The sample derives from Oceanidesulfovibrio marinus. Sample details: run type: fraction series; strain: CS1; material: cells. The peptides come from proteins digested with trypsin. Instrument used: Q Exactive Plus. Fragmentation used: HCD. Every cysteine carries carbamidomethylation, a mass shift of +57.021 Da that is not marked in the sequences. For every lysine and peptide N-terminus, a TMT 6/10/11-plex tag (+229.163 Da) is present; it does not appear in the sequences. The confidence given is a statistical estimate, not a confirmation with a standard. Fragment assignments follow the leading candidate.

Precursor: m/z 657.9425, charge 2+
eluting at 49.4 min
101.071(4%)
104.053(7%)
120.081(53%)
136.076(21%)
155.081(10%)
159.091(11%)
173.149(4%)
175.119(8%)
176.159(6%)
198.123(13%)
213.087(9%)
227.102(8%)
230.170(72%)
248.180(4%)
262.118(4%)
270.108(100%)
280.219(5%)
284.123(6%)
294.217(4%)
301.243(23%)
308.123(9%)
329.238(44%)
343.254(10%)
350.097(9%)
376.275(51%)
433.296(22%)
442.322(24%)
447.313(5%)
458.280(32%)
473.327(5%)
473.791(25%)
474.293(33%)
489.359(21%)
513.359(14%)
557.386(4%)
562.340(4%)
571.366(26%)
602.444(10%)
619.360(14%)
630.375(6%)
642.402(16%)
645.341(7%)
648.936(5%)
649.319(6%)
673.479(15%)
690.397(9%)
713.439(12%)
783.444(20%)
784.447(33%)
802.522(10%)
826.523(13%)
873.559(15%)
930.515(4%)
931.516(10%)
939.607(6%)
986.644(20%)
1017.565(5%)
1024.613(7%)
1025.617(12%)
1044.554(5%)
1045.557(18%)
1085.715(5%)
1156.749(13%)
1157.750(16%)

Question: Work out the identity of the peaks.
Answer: 376.275 = y1 +K, 489.359 = y2 +L, 602.444 = y3 +L, 673.479 = y4 +A, 802.522 = y5 +E, 873.559 = y6 +A, 986.644 = y7 +L, 329.238 = b1 +V, 442.322 = b2 +L, 513.359 = b3 +A, 642.402 = b4 +E, 713.439 = b5 +A, 826.523 = b6 +L, 939.607 = b7 +L, 301.243 = a1, 648.936 = precursor-H2O++, 230.170 = whole tag

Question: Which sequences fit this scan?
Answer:
1. VLAEALLK [very high]